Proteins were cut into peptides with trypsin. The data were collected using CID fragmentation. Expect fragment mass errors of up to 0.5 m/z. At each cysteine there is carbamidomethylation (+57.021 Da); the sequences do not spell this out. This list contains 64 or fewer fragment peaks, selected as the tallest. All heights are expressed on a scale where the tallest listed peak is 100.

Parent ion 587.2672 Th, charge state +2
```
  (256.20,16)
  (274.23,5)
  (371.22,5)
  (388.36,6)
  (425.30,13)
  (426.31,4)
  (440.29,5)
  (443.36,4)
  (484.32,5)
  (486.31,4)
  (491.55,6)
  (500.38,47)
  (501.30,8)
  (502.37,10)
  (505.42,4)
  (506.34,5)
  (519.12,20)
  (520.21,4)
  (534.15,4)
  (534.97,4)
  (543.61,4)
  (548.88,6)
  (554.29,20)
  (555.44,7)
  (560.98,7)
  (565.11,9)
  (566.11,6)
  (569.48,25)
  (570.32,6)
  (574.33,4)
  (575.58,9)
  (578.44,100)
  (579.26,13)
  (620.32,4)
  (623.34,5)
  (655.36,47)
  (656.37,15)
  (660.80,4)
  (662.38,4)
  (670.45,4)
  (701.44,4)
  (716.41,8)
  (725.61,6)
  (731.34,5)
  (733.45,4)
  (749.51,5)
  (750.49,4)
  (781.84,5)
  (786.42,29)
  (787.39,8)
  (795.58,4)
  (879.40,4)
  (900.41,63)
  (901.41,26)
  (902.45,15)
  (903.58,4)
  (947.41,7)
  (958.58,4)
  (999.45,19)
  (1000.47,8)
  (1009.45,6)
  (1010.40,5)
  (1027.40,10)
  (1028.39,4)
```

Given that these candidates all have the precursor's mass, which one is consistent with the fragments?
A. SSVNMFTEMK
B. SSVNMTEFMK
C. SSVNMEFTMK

(B)
Count of matched b and y ions: 10 for A, 14 for B and 11 for C.

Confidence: 0.99
Marked peaks: b(3)-H2O = 256.20 | b(3) = 274.23 | b(4)-NH3 = 371.22 | y(3) = 425.30 | y(3)+i = 426.31 | y(8)(2+) = 500.38 | b(5) = 519.12 | b(5)+i = 520.21 | y(4) = 554.29 | y(4)+i = 555.44 | precursor-H2O(2+) = 578.44 | b(6) = 620.32 | y(5) = 655.36 | y(5)+i = 656.37 | b(7)-H2O = 731.34 | y(6) = 786.42 | y(6)+i = 787.39 | b(8)-NH3 = 879.40 | y(7) = 900.41 | y(7)+i = 901.41 | y(8) = 999.45 | y(8)+i = 1000.47 | b(9)-H2O = 1009.45 | b(9) = 1027.40 | b(9)+i = 1028.39